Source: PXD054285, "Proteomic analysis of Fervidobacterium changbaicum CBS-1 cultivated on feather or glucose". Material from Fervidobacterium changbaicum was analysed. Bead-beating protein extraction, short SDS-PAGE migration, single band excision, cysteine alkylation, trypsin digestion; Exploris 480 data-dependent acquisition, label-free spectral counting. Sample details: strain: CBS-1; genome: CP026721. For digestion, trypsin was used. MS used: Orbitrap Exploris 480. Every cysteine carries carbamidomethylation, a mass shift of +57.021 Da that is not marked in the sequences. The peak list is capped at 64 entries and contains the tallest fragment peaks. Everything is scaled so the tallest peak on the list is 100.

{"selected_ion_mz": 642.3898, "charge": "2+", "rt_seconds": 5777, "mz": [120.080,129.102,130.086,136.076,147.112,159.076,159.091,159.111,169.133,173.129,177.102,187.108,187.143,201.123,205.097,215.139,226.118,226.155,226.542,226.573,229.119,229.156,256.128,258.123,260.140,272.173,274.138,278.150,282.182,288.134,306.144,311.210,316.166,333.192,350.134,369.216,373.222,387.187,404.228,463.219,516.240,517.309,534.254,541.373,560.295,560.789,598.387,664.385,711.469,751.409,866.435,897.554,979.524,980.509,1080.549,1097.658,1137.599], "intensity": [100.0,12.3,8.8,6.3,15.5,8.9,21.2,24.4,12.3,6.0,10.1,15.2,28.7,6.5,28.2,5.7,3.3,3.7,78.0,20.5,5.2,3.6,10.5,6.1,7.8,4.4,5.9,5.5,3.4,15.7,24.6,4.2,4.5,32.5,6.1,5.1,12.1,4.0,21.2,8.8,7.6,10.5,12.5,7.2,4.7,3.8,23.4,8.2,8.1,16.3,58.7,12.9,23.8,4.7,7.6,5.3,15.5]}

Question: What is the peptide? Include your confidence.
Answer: SVSLWIGPALLK (99%)

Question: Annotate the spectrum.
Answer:
y1-H2O: 129.10
y1-NH3: 130.09
y1: 147.11
immonium W: 159.09
a2: 159.11
b2: 187.11
b3-H2O: 256.13
b3: 274.14
b4-H2O: 369.22
y5: 541.37
y6: 598.39
y7: 711.47
y8: 897.55
y10: 1097.66

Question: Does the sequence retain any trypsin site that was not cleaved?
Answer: None were missed.